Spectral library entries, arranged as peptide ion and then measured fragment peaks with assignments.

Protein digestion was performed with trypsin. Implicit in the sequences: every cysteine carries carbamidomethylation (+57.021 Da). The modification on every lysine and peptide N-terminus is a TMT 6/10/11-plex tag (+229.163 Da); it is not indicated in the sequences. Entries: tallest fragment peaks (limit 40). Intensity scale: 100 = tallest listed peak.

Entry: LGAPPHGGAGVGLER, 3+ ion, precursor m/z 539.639
110.071 (16) (immonium H)
143.116 (5) (int. GL-CO)
157.097 (4) (int. GV)
158.091 (9) (y1-NH3)
159.133 (4)
171.096 (3)
171.112 (5) (int. GL)
172.070 (6)
175.118 (25) (y1)
186.087 (6) (int. GGA)
195.086 (6) (int. HG)
198.087 (4)
207.124 (9) (int. PH-CO)
214.118 (4) (int. GVG)
215.114 (4)
230.169 (18) (whole tag)
235.118 (5) (int. PH)
343.253 (5) (b1)
387.744 (4)
400.275 (21) (b2)
443.317 (16) (a3)
457.242 (3) (y4-NH3)
470.310 (3)
471.311 (100) (b3)
474.263 (5) (y4)
476.749 (4) (y10++)
507.317 (7)
522.793 (5) (b10++)
568.366 (6) (b4)
573.333 (5) (y5)
574.306 (4)
600.835 (3) (b12++)
630.353 (7) (y6)
701.393 (5) (y7)
758.416 (15) (y8)
798.409 (4) (y9-NH3)
815.434 (60) (y9)
935.471 (4) (y10-NH3)
952.494 (19) (y10)
1049.547 (11) (y11)
Conf.: 0.99

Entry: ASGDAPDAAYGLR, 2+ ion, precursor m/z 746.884
115.085 (6)
136.075 (50) (immonium Y)
143.117 (11) (int. GL-CO)
156.113 (9)
157.106 (7) (y1-H2O)
158.091 (28) (y1-NH3)
158.132 (5)
171.112 (14) (int. GL)
173.149 (8)
175.118 (100) (y1)
176.158 (11)
186.153 (7)
188.159 (17)
213.085 (23) (int. PD)
221.091 (6) (int. YG)
230.169 (62) (whole tag)
235.107 (6) (int. AY)
271.177 (5) (y2-NH3)
273.211 (11) (a1)
284.124 (5) (int. DAP)
301.205 (9) (b1)
388.238 (5) (b2)
457.720 (5)
488.299 (5)
491.258 (6) (y4-NH3)
493.240 (5)
560.285 (59) (b4)
631.323 (24) (b5)
650.359 (57) (y6)
737.877 (15) (precursor-H2O++)
765.387 (5) (y7)
843.401 (44) (b7)
862.440 (16) (y8)
914.440 (9) (b8)
933.478 (44) (y9)
985.478 (19) (b9)
1105.526 (6) (y11)
1192.558 (11) (y12)
1335.635 (13)
1336.634 (15)
Conf.: 0.99

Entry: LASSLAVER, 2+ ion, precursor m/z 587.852
112.087 (3) (immonium R-NH3)
116.069 (4)
143.116 (7) (int. AV-CO)
154.060 (3)
157.107 (4) (y1-H2O)
157.131 (3) (int. LA-CO)
158.091 (16) (y1-NH3)
171.112 (5) (int. AV)
172.069 (3)
173.127 (4) (int. SL-CO)
173.147 (3)
175.117 (100) (y1)
176.158 (5)
185.128 (5) (int. LA)
186.152 (3)
188.158 (16)
201.122 (8) (int. SL)
226.118 (3)
227.101 (4)
228.096 (3)
229.117 (5) (int. VE)
230.169 (59) (whole tag)
252.097 (3)
269.123 (6)
287.135 (5) (y2-NH3)
315.257 (6) (a1)
343.250 (5) (b1)
414.290 (3) (b2)
501.321 (3) (b3)
570.339 (4) (b4-H2O)
578.844 (5) (precursor-H2O++)
701.437 (13) (b5)
761.410 (8) (y7)
772.472 (25) (b6)
832.447 (17) (y8)
871.541 (10) (b7)
945.533 (7)
1000.572 (8) (b8)
1016.572 (12)
1017.572 (25)
Conf.: 0.99

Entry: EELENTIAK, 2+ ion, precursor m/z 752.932
99.105 (13)
113.112 (12)
156.123 (15)
158.090 (11)
158.133 (29)
159.089 (11)
159.095 (13)
159.129 (11)
176.161 (21)
181.128 (13)
187.072 (11)
188.159 (21)
230.171 (42) (whole tag)
231.178 (9)
329.232 (9)
330.268 (9)
376.272 (50) (y1)
488.247 (23) (b2)
548.274 (16)
560.399 (29) (y3)
561.391 (15)
583.313 (11)
608.863 (10)
661.440 (26) (y4)
721.931 (12)
722.421 (100)
730.382 (43) (b4)
731.421 (10)
731.900 (14)
743.929 (25) (precursor-H2O++)
744.414 (72) (precursor-NH3++)
754.909 (19)
825.436 (11)
844.424 (32) (b5)
904.527 (23) (y6)
945.448 (10)
946.466 (10)
1129.592 (12) (b8)
1287.741 (13)
1349.725 (24)
Conf.: 0.99

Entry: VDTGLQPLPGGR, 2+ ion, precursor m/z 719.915
112.087 (6) (immonium R-NH3)
116.069 (5)
155.080 (12) (int. PG)
158.091 (13) (y1-NH3)
172.108 (11)
173.148 (5)
175.118 (53) (y1)
176.159 (7)
183.148 (22) (int. PL-CO)
186.151 (6)
188.159 (12)
211.143 (5) (int. PL)
212.102 (9) (int. PGG)
215.114 (6) (y2-NH3)
229.129 (15)
230.170 (100) (whole tag)
301.243 (8) (a1)
329.238 (12) (b1)
369.187 (19) (y4-NH3)
386.213 (13) (y4)
444.263 (26) (b2)
545.313 (8) (b3)
579.324 (5) (y6-NH3)
596.349 (18) (y6)
602.331 (13) (b4)
687.424 (7) (a5)
697.904 (8)
710.907 (12) (precursor-H2O++)
715.417 (20) (b5)
724.405 (7) (y7)
815.485 (5) (a6)
843.475 (37) (b6)
894.514 (10) (y9)
995.560 (21) (y10)
1053.610 (19) (b8)
1110.588 (14) (y11)
1209.654 (6)
1280.695 (5)
1281.695 (15)
1282.699 (18)
Conf.: 0.99